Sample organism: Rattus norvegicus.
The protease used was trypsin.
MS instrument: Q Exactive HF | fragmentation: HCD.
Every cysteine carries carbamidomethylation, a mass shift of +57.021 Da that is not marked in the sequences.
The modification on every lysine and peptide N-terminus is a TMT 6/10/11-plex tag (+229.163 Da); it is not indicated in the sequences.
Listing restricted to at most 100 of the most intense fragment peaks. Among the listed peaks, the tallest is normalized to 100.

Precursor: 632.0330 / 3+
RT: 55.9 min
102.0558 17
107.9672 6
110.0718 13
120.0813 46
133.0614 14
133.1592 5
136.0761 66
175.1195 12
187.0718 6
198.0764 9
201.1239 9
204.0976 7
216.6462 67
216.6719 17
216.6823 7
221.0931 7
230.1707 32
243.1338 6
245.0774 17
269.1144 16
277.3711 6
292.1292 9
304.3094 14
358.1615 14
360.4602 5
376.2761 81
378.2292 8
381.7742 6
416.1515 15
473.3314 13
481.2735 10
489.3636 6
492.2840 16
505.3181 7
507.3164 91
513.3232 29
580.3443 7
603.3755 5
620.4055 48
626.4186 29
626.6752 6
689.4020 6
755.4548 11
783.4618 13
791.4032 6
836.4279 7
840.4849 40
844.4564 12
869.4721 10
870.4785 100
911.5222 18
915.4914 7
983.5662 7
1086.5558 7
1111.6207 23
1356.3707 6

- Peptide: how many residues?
  The peptide has 13 residues.

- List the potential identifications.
  1. SPVLEDIAGYLMK [very high, 99%]

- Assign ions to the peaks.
  imm. E 102.0558, imm. Y 136.0761, internal GY 221.0931, cleaved tag 230.1707, internal LE 243.1338, internal ED 245.0774, internal AGY 292.1292, internal LED 358.1615, y1 376.2761, y2 507.3164, b3 513.3232, y3-NH3 603.3755, y3 620.4055, b5 755.4548, y4 783.4618, y5 840.4849, b6 870.4785, y6 911.5222, b7 983.5662, b9 1111.6207

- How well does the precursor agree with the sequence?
  Calc. m/z 632.0302, error +4.5 ppm.

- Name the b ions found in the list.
  b3, b5, b6, b7 and b9.